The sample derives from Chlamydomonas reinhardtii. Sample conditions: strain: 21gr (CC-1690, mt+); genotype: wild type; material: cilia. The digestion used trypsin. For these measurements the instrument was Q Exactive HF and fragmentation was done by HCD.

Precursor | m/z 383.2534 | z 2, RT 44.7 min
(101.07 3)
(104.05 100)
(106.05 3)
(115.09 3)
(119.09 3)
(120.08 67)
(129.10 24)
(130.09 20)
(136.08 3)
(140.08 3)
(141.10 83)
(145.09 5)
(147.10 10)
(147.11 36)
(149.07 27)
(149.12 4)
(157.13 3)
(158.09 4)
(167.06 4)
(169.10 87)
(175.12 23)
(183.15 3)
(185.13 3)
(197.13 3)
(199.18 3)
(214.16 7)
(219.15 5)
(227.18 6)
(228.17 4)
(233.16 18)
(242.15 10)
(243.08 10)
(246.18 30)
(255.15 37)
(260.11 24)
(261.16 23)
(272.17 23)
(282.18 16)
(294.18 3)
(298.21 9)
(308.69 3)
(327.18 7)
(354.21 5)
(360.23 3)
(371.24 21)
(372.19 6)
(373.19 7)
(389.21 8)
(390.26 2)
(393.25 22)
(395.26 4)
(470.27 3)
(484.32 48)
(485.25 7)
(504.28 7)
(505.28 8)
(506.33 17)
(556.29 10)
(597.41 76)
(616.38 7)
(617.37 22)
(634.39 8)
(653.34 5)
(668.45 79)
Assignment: PALLVPR
Confidence in the match: 99%
Precursor mass error: +1.8 ppm
Cleavages seen: 6 of 6
Neutral mass: 764.492 Da
Residues whose order the peaks leave open: none
Fragment assignments:
y1	175.12
y2	272.17
y3	371.24
y4	484.32
y5	597.41
y6	668.45
b2	169.10
b3	282.18
b4	395.26
y1-NH3	158.09
y2-NH3	255.15
y3-NH3	354.21
a2	141.10
int AL-CO	157.13
int AL	185.13
int VP	197.13
int LL-CO	199.18
int LL	227.18
int ALL	298.21